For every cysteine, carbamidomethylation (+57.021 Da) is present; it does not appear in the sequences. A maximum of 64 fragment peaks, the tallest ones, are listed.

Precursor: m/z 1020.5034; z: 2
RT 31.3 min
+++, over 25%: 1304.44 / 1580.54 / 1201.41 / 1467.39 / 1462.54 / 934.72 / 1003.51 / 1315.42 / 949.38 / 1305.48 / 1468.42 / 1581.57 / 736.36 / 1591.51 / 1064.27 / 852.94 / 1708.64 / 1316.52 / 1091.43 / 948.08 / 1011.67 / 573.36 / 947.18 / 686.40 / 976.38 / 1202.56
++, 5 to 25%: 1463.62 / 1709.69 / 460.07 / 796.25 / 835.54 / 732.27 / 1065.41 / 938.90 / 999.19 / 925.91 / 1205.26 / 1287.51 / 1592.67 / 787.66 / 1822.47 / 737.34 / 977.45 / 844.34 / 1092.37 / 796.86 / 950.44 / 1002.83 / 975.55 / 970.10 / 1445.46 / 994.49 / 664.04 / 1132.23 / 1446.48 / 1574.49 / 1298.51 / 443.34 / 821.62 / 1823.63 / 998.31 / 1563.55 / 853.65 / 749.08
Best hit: TAYIEFNHDNVYLQNAK 0.99
Molecular formula: C92H134N24O29; Monoisotopic mass: 2038.9749 Da; Share of listed intensity explained: 79%; Bonds covered: 15 of 16; Protein: Peptide/nickel transport system substrate-binding protein/oligopeptide transport system substrate-binding protein (C8U37_10839, A0A2T5IKX0); Species: Trichococcus patagoniensis; Stretches of unproven order: A16-K17
Peak identities:
* 460.07 = y4
* 573.36 = y5
* 736.36 = y6
* 835.54 = y7
* 949.38 = y8
* 1064.27 = y9
* 1201.41 = y10
* 1315.42 = y11
* 1462.54 = y12
* 1591.51 = y13
* 796.25 = y13^2
* 852.94 = y14^2
* 934.72 = y15^2
* 970.10 = y16^2
* 976.38 = b8
* 1091.43 = b9
* 1205.26 = b10
* 1304.44 = b11
* 1467.39 = b12
* 1580.54 = b13
* 1708.64 = b14
* 1822.47 = b15
* 1298.51 = y11-NH3
* 1445.46 = y12-NH3
* 1574.49 = y13-NH3
* 1287.51 = b11-NH3
* 1563.55 = b13-NH3
* 1011.67 = precursor-H2O^2
* 737.34 = y6 13C
* 950.44 = y8 13C
* 977.45 = b8 13C
* 1065.41 = y9 13C
* 1092.37 = b9 13C
* 1202.56 = y10 13C
* 1305.48 = b11 13C
* 1316.52 = y11 13C
* 1446.48 = y12-NH3 13C
* 1463.62 = y12 13C
* 1468.42 = b12 13C
* 1581.57 = b13 13C
* 1592.67 = y13 13C
* 1709.69 = b14 13C
* 1823.63 = b15 13C

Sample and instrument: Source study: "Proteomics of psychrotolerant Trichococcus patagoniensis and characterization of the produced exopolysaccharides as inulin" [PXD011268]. The sample was sourced from Trichococcus patagoniensis. The sample: strain: DSM 18806T; material: cells; treatment: growth at 30 °C; extract: French press lysate, in-gel tryptic digest; fraction: gel slice a. The peptides come from proteins digested with trypsin. Setup: LTQ Orbitrap, CID. Fragment masses are of low resolution, good to about 0.5 m/z.